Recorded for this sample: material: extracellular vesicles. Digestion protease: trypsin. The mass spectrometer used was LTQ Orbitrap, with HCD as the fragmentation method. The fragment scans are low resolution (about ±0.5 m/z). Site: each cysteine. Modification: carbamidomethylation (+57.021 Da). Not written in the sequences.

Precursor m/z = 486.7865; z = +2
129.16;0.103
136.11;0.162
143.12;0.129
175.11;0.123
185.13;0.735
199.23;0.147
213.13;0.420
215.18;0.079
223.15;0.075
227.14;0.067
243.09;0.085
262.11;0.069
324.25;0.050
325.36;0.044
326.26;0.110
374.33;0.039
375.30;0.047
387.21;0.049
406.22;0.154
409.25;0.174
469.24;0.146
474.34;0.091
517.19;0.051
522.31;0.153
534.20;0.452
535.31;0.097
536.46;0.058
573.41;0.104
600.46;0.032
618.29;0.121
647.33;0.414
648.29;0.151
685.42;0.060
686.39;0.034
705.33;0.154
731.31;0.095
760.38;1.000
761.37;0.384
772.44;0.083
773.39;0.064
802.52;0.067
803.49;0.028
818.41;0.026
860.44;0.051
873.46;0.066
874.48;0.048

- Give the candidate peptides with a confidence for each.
  #1 VILIQACR: 0.99

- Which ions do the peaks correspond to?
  {"760.38": "y6", "185.13": "a2", "534.20": "y4", "213.13": "b2", "647.33": "y5", "761.37": "y6 isotope", "406.22": "y3", "648.29": "y5 isotope", "175.11": "y1", "326.26": "b3", "535.31": "y4 isotope", "873.46": "y7", "517.19": "y4-NH3", "324.25": "y5^2", "874.48": "y7 isotope"}

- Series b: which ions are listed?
  b2 and b3.

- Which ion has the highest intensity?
  m/z 760.38 is labelled y6, which refers to the last 6 residues (LIQACR), charge 1+.

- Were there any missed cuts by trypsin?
  None were missed.

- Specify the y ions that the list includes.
  y1, y3, y4, y5, y6 and y7.